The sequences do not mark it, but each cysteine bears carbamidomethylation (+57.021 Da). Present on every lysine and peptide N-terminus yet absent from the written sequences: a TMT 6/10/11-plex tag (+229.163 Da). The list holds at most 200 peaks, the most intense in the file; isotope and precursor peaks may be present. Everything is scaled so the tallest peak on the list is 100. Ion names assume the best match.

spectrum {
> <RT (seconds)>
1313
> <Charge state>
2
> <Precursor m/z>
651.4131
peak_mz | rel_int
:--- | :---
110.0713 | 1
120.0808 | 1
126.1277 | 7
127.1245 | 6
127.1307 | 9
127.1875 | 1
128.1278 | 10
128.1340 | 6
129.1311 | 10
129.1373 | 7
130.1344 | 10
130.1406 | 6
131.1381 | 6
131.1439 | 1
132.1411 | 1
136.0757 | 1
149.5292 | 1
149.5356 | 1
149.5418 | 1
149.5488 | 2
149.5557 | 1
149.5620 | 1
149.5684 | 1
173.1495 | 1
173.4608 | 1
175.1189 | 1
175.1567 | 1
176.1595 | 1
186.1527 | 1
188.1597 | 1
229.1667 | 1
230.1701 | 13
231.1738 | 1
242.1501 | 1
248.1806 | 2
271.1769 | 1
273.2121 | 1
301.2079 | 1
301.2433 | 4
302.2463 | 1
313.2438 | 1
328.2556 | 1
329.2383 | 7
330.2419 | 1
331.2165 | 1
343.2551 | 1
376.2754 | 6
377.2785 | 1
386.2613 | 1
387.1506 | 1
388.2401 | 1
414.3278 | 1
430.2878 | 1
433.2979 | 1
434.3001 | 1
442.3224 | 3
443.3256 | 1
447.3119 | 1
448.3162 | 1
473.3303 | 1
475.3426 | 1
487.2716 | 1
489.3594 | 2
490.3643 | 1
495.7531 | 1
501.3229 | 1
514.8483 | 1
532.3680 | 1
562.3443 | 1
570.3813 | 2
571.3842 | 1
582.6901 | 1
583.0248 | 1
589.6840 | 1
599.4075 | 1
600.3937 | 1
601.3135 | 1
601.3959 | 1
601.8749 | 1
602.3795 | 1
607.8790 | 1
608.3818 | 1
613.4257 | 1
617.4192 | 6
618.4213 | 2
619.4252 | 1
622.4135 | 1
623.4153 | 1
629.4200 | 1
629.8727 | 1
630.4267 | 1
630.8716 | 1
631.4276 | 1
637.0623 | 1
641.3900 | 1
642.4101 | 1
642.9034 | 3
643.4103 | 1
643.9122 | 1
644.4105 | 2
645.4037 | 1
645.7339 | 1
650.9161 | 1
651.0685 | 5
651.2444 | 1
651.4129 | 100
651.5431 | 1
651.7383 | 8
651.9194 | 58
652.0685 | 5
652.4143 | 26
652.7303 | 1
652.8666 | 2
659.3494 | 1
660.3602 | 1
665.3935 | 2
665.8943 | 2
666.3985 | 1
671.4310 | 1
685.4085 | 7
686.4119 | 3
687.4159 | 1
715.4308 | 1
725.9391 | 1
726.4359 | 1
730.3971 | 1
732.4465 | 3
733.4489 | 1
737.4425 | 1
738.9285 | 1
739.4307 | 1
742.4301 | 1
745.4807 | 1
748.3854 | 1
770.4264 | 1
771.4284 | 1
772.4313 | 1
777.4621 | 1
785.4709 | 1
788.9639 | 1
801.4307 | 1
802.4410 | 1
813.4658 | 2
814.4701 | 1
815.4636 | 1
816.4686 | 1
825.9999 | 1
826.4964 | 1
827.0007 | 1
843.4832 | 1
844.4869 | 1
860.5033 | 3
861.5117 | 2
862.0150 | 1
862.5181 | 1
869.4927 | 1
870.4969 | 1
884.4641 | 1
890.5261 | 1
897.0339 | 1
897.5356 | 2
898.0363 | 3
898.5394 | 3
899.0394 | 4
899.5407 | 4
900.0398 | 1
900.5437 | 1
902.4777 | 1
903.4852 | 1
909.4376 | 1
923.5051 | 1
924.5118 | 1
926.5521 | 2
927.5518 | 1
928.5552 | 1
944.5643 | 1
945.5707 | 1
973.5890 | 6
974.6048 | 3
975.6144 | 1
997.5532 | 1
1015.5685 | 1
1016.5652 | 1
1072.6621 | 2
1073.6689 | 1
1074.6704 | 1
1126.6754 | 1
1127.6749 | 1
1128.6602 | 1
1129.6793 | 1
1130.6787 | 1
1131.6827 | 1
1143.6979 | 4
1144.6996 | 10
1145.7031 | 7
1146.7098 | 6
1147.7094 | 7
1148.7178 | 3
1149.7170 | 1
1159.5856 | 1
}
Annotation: 651.4129 [p^2+]; 651.9194 [p^2+ iso1]; 230.1701 [tag ion]; 129.1311 [tag reporter]; 128.1278 [tag reporter]; 130.1344 [tag reporter]; 127.1307 [tag reporter]; 126.1277 [tag reporter]; 129.1373 [tag reporter]; 685.4085 [b4]; 329.2383 [b1]; 128.1340 [tag reporter]; 376.2754 [y1]; 127.1245 [tag reporter]; 131.1381 [tag reporter]; 617.4192 [y3]; 130.1406 [tag reporter]; 973.5890 [y6]; 301.2433 [a1]; 442.3224 [b2]; 732.4465 [y4]; 860.5033 [y5]; 642.9034 [p-17^2+]; 686.4119 [b4 iso1]; 813.4658 [b5]; 570.3813 [b3]; 618.4213 [y3 iso1]; 489.3594 [y2]; 926.5521 [b6]; 861.5117 [y5 iso1]; 643.4103 [p-17^2+ iso1]; 377.2785 [y1 iso1]; 814.4701 [b5 iso1]; 231.1738 [tag ion iso1]; 330.2419 [b1 iso1]; 733.4489 [y4 iso1]; 643.9122 [p-17^2+ iso2]; 927.5518 [b6 iso1]; 642.4101 [p-18^2+]; 600.3937 [y3-17]; 443.3256 [b2 iso1]; 843.4832 [y5-17]; 302.2463 [a1 iso1]; 571.3842 [b3 iso1]; 862.5181 [y5 iso2]; 490.3643 [y2 iso1]; 414.3278 [a2]; 687.4159 [b4 iso2]; 928.5552 [b6 iso2]; 785.4709 [a5]; 131.1439 [tag reporter]; 599.4075 [y3-18]; 132.1411 [tag reporter iso1]; 619.4252 [y3 iso2]; 601.3959 [y3-17 iso1]; 844.4869 [y5-17 iso1]
Peptide: VLQDQLK
Certainty: 99%
Mods: only the fixed ones
Molecular formula: C53[13C]8H106N12[15N]2O16
Cleavages seen: 6 of 6
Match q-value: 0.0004
Species: Homo sapiens
Measured neutral mass: 1300.812 Da
Residues the ladder does not order: none

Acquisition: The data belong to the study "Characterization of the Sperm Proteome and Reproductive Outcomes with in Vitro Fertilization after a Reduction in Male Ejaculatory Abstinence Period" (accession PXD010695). Source organism: Homo sapiens. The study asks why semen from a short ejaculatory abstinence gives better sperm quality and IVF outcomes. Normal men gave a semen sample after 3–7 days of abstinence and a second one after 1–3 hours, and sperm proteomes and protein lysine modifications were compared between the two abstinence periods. The sample: material: sperm from semen; clinical group: normal. The peptides result from digestion with trypsin. Fragmentation was carried out by HCD, with Orbitrap Fusion as the instrument.